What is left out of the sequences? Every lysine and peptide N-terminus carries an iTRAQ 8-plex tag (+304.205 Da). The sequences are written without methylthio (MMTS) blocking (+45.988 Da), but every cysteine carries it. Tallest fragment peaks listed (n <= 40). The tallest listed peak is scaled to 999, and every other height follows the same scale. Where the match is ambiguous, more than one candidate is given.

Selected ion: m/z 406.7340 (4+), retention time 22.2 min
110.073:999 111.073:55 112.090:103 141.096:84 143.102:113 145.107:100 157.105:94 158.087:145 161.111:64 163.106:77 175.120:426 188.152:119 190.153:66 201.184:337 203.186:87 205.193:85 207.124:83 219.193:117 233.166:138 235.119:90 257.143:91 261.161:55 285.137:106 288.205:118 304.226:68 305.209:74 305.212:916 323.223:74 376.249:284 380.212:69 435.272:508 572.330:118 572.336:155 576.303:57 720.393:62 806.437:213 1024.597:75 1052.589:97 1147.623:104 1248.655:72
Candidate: ATGQRPHHFLR (0.99)
Mods: only the fixed ones; Theoretical neutral mass: 1622.9060 Da; Intensity explained: 66%; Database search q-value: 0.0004; Source protein: Tryptophan--tRNA ligase, cytoplasmic (WARS1, P23381); Residues: 123-133; Taxon: Homo sapiens
Fragment matches: imm. H (110.073), cleaved tag (305.212), y3 (435.272), y1 (175.120), b1 (376.249), y6 (806.437), internal FL-28 (233.166), y4 (572.330), y2 (288.205), internal HF (285.137), y9 (1147.623), b7 (1052.589), internal PH (235.119), internal PH-28 (207.124), a7 (1024.597), y10 (1248.655), internal FL (261.161)

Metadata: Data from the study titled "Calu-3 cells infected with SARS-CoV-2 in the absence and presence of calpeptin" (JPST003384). Sample: Homo sapiens. Sample conditions: strain: Calu-3; material: cells. The digest was prepared with trypsin. The mass spectrometer used for acquisition was TripleTOF 5600.